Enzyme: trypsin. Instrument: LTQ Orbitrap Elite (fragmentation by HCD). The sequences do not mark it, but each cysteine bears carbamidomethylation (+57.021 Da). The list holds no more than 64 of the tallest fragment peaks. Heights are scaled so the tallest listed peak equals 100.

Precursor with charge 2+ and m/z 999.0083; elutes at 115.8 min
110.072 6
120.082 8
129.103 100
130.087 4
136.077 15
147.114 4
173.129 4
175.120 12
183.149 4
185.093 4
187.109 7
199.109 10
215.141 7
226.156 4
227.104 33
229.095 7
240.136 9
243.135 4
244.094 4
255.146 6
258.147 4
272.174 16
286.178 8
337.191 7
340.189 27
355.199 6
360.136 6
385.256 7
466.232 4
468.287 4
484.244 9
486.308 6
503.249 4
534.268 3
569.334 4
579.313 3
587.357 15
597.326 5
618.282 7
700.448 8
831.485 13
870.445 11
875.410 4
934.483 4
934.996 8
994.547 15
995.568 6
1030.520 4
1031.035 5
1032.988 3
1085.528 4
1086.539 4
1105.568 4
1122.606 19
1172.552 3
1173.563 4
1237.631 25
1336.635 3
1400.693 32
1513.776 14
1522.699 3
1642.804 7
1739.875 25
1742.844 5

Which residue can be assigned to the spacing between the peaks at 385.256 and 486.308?
The gap equals 101.052 and corresponds to threonine (T), which has a residue mass of 101.048.

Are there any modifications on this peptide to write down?
Yes (acetylation on the N-terminus).

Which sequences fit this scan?
[Acetyl]-SKPELYDQYMITTLPR (0.98)

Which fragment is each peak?
Y immonium (136.077) | y1 (175.120) | int. PE-CO (199.109) | int. IT (215.141) | int. KP (226.156) | int. PE (227.104) | b2-H2O (240.136) | int. EL (243.135) | int. DQ (244.094) | y2-NH3 (255.146) | b2 (258.147) | y2 (272.174) | b3-H2O (337.191) | int. PEL (340.189) | b3 (355.199) | y3 (385.256) | b4-H2O (466.232) | y4-H2O (468.287) | b4 (484.244) | y4 (486.308) | y5-H2O (569.334) | b5-H2O (579.313) | y5 (587.357) | b5 (597.326) | int. PELYD (618.282) | y6 (700.448) | y7 (831.485) | y14^2+ (870.445) | b7 (875.410) | y15^2+ (934.483) | y8 (994.547) | y9-NH3 (1105.568) | y9 (1122.606) | y10 (1237.631) | y11 (1400.693) | y12 (1513.776) | y13 (1642.804) | y14 (1739.875)

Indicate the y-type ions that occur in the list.
y1, y2, y3, y4, y5, y6, y7, y8, y9, y10, y11, y12, y13, y14 and y15.

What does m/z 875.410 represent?
The peak at m/z 875.410 is the ion b7, which here means the first 7 residues (SKPELYD), charge 1+.